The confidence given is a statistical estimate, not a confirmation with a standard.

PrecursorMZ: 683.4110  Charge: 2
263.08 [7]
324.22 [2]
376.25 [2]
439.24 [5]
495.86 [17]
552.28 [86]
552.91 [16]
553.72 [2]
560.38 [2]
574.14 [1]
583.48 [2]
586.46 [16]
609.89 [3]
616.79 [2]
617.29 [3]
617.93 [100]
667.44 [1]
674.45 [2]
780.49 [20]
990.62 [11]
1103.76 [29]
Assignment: (tmtpro)-TFNLPLLML 0.99
Modified residues: a TMTpro tag on the N-terminus
Formula: C59[13C]7H109N11[15N]2O15S
Calculated mass: 1364.8062 Da
Precursor error: +0.9 ppm
Intensity explained: 26%
Cleavages seen: 4 of 8
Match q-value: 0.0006
From protein: Histone deacetylase 2 (Hdac2, P70288)
Protein positions: 291-299
Termini: one end was not made by the enzyme
Stretches of unproven order: T1-N3, P5-L6, M8-L9
Marked peaks: 263.08 -> y_2, 376.25 -> y_3, 586.46 -> y_5, 667.44 -> b_3, 780.49 -> b_4, 990.62 -> b_6, 1103.76 -> b_7

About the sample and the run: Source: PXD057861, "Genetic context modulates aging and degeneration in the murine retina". This sample is of Mus musculus origin. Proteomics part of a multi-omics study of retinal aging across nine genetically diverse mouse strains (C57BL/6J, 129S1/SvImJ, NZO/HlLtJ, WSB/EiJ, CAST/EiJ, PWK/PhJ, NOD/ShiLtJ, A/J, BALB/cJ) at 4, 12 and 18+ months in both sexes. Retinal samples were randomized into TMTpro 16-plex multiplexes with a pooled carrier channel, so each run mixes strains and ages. Conditions of this sample: material: retina; mixed conditions: nine mouse strains at 4, 12 and 18 months, both sexes, plus pooled carrier channel. Enzymatic digestion was performed using trypsin. Fragment spectra were generated by CID and measured on Orbitrap Eclipse. Fragment masses are of low resolution, good to about 0.5 m/z.